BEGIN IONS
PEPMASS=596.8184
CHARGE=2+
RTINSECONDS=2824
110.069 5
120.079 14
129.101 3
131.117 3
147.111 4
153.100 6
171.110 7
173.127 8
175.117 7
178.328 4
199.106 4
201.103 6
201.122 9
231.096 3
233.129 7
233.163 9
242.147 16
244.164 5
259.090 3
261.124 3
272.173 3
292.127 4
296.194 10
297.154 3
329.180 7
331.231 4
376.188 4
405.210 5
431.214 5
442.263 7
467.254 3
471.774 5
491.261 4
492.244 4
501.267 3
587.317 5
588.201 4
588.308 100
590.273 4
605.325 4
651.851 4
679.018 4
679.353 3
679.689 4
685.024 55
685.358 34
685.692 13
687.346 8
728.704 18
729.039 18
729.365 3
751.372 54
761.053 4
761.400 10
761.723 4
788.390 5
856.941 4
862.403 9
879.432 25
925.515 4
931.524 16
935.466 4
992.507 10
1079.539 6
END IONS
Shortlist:
#1 LSLQYPASTGR, probability 99%
PTMs: none
Formula: C52H85N15O17
Intensity explained: 53%
Bonds covered: 7 of 10
Order not shown by the fragments: A7-G10
Ion assignments: 173.127 -> a2, 175.117 -> y1, 201.122 -> b2, 242.147 -> int LQ, 292.127 -> int QY, 296.194 -> b3-H2O, 329.180 -> int SLQ, 376.188 -> y7++, 405.210 -> int LQY, 431.214 -> y8-H2O++, 442.263 -> b4, 491.261 -> y5, 492.244 -> int SLQY, 587.317 -> b5-H2O, 588.308 -> y6, 605.325 -> b5, 685.358 -> b6-NH3, 751.372 -> y7, 862.403 -> y8-NH3, 879.432 -> y8, 992.507 -> y9, 1079.539 -> y10

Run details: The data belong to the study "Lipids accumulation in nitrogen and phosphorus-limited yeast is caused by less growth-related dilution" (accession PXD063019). Organisms in this study: Yarrowia lipolytica and Rhodotorula toruloides. Conditions of this sample: strain: IFO0880; material: cells; method: label-free data-dependent acquisition, Orbitrap Fusion Lumos. Enzyme used for proteolysis: trypsin. Note that fragmentation was by HCD.